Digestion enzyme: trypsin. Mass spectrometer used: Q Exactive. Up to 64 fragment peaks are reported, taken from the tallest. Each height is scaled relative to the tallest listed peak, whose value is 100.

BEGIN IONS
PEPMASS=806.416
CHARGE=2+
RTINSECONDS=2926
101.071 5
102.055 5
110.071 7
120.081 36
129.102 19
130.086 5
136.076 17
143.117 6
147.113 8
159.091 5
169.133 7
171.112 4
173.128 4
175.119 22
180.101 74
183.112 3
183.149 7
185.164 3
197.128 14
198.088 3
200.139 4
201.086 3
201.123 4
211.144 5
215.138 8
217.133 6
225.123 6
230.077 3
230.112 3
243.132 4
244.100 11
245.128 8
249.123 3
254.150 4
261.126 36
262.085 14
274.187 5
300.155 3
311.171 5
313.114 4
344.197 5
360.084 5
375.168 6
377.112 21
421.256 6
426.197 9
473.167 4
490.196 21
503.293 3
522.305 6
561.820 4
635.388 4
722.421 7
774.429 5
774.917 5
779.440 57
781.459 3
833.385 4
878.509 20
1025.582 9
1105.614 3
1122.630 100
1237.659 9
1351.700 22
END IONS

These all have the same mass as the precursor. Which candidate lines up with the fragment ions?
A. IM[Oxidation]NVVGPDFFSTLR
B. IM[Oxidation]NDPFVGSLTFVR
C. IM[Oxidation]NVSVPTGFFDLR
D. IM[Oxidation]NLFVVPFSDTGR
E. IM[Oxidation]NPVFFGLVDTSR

The peptide is IM[Oxidation]NDPFVGSLTFVR (B). b and y ions with a match: 5 for A, 17 for B, 5 for C, 5 for D and 5 for E.

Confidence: 99%
Labelled peaks: 1122.63: y10, 779.44: y7, 120.08: immonium F, 261.13: b2, 1351.70: y12, 175.12: y1, 377.11: M[Oxidation]ND internal, 490.20: b4, 878.51: y8, 262.09: M[Oxidation]N internal, 197.13: b2-CH4SO, 1025.58: y9, 426.20: b4-CH4SO, 1237.66: y11, 215.14: LT internal, 245.13: PF internal, 722.42: y6, 375.17: b3, 217.13: PF-CO internal, 522.31: y4, 421.26: y3, 311.17: b3-CH4SO, 344.20: PFV internal, 274.19: y2, 635.39: y5, 473.17: b4-NH3, 561.82: y10 2+, 201.12: SL internal, 833.39: b7, 173.13: SL-CO internal, 249.12: TF internal, 183.11: SL-H2O internal, 230.08: ND internal